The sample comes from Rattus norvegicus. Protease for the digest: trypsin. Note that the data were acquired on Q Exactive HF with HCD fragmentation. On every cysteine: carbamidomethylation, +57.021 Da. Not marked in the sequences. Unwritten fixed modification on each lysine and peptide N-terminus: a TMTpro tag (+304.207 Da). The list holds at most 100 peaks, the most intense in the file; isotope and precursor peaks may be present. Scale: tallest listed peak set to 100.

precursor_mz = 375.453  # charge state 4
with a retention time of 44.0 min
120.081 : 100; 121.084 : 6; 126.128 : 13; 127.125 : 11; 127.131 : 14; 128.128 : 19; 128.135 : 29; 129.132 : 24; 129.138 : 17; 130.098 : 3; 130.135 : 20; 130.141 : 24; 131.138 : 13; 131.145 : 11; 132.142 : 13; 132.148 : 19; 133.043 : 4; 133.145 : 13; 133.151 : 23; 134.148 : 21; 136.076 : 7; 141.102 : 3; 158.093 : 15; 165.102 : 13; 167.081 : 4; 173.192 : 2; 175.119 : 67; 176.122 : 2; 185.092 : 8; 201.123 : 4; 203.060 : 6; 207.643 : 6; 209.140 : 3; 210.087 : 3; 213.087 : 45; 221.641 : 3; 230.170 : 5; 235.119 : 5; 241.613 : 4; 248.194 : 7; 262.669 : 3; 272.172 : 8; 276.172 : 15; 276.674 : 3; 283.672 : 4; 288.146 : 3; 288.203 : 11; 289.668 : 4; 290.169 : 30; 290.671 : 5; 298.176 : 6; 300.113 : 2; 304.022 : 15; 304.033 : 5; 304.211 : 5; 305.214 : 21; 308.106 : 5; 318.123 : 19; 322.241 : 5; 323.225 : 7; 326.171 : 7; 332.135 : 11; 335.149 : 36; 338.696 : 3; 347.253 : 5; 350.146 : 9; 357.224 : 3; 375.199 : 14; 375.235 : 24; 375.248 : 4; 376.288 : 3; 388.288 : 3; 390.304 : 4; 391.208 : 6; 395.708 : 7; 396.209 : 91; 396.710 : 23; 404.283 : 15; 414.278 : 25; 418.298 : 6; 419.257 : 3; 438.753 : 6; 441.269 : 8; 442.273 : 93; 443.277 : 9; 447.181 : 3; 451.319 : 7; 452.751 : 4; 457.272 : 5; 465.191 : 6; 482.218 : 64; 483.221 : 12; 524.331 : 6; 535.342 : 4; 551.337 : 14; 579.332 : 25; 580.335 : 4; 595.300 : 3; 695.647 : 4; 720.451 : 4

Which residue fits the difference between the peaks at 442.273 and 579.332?
The gap comes to 137.059. The residue that fits is histidine (H), residue mass 137.059.

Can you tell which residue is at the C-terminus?
Arginine, R.

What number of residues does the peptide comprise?
The peptide has 9 residues.

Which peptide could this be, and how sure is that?
1. HHPDLIFCR (0.99)

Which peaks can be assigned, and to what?
y1 = 175.12 | y2 = 335.15 | y3 = 482.22 | y3++ = 241.61 | y4 = 595.30 | b1 = 442.27 | b1++ = 221.64 | b2 = 579.33 | b2++ = 290.17 | b3++ = 338.70 | b4++ = 396.21 | b5++ = 452.75 | y1-NH3 = 158.09 | y2-NH3 = 318.12 | y3-NH3 = 465.19 | a1 = 414.28 | a2 = 551.34 | internal PD-CO = 185.09 | internal PD = 213.09 | internal HP = 235.12 | internal FC = 308.11 | internal PDL = 326.17 | internal HPD = 350.15 | imm F = 120.08 | imm C(cam) = 133.04 | intact tag = 305.21 | reporter = 126.13 | reporter = 127.13 | reporter = 127.13 | reporter = 128.13 | reporter = 128.14 | reporter = 129.13 | reporter = 129.14 | reporter = 130.14 | reporter = 130.14 | reporter = 131.14 | reporter = 131.15 | reporter = 132.14 | reporter = 132.15 | reporter = 133.15 | reporter = 133.15 | reporter = 134.15 | imm F M+1 = 121.08 | y1 M+1 = 176.12 | b2++ M+1 = 290.67 | b4++ M+1 = 396.71 | b1 M+1 = 443.28 | y3 M+1 = 483.22 | b2 M+1 = 580.34

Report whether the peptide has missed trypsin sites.
The peptide contains none.

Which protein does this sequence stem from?
PHD finger-like domain-containing protein 5A (Phf5a, P83871), residues 4 to 12.

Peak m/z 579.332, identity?
m/z 579.332: b2, the first 2 residues (HH), charge 1+.